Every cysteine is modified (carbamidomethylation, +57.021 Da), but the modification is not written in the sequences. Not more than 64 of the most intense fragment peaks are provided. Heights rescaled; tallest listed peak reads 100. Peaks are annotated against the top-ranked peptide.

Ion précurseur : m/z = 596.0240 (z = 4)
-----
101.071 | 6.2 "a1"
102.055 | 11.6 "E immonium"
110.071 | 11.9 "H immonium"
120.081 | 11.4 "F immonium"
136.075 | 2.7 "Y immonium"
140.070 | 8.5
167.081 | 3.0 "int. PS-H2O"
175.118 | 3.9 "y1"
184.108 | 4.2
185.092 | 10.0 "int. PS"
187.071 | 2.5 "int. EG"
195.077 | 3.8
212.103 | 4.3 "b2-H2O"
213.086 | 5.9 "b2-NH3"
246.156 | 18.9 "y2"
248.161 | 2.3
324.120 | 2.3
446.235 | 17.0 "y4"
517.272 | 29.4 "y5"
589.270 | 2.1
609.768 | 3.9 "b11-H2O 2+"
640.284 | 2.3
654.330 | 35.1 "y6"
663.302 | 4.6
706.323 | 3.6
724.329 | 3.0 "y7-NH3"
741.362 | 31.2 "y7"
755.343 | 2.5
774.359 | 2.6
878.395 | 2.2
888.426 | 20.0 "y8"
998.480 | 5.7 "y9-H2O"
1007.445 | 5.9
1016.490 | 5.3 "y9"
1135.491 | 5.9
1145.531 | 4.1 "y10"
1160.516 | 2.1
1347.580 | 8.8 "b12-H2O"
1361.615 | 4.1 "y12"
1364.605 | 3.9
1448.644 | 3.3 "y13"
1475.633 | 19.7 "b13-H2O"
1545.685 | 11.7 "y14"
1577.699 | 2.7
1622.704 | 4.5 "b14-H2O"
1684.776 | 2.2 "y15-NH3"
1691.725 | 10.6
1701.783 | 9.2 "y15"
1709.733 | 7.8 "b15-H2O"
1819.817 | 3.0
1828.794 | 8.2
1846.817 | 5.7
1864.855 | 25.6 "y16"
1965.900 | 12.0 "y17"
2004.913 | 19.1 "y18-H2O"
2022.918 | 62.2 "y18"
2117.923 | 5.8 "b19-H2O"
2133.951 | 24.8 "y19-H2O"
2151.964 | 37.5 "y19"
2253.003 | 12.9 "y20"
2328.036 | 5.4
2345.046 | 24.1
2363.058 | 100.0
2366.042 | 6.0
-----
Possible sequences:
#1 QTEGTYRPSSEEQFSHAAEAR (99%)
Molecular formula: C99H149N31O38
Calculated mass: 2380.0680 Da
Intensity explained: 70%
Backbone bonds with an ion: 18 of 20
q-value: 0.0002
Observed mass: 2380.067 Da
Residues the ladder does not order: S10-E11, A18-E19

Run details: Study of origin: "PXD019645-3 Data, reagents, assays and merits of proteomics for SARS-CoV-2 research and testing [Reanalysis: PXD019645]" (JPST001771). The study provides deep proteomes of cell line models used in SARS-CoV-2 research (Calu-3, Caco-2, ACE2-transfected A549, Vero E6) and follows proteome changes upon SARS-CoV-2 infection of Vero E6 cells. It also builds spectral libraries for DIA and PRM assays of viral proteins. Conditions of this sample: material: cells. For digestion, trypsin was used. Data acquired on Orbitrap Fusion Lumos.